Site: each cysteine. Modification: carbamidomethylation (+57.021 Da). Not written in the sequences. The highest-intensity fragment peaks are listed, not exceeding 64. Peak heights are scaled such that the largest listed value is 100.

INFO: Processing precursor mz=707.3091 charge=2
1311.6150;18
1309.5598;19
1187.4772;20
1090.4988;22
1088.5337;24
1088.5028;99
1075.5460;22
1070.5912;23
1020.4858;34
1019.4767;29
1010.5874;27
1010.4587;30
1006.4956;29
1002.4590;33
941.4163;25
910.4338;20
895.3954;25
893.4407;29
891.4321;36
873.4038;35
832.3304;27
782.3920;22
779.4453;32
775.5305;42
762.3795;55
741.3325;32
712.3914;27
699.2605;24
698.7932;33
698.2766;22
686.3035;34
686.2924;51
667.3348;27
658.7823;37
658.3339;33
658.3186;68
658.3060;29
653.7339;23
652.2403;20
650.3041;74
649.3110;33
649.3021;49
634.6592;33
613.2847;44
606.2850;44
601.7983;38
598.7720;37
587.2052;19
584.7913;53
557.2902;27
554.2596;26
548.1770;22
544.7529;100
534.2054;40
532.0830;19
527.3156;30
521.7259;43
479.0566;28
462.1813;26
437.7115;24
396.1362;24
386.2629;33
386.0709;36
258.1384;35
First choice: NIS(ph)QELNMEQK [0.99]
Modifications: phosphorylation on S3
Formula: C54H93N16O24PS
Monoisotopic mass: 1412.6007 Da
Error: +2.1 ppm
Share of listed intensity explained: 31%
Bonds covered: 4 of 10
From protein: PHD finger protein 14 (PHF14, O94880)
Protein positions: 934-944
Taxon: Homo sapiens
Assigned peaks: 437.7115: y7-NH3++, 544.7529: y9-H3PO4++, 554.2596: b5-H3PO4+, 649.3021: y5+, 652.2403: b5+, 658.3186: parent-H3PO4++, 667.3348: b6-H3PO4+, 698.7932: parent-NH3++, 762.3795: y6+, 873.4038: y7-H2O+, 891.4321: y7+, 1002.4590: y8-NH3+, 1019.4767: y8+, 1020.4858: y8+ iso1, 1088.5028: y9-H3PO4+

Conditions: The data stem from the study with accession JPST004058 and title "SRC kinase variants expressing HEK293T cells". Sample from Homo sapiens. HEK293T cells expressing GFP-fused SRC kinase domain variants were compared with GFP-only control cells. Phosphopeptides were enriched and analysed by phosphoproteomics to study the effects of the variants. Lysate digested with EasyPep Mini kit; phosphopeptides enriched with High-Select TiO2 kit; LC-MS/MS. Conditions of this sample: strain: HEK293T; material: cell lysate; extract: TiO2 phosphopeptide enrichment. Digestion was done with trypsin.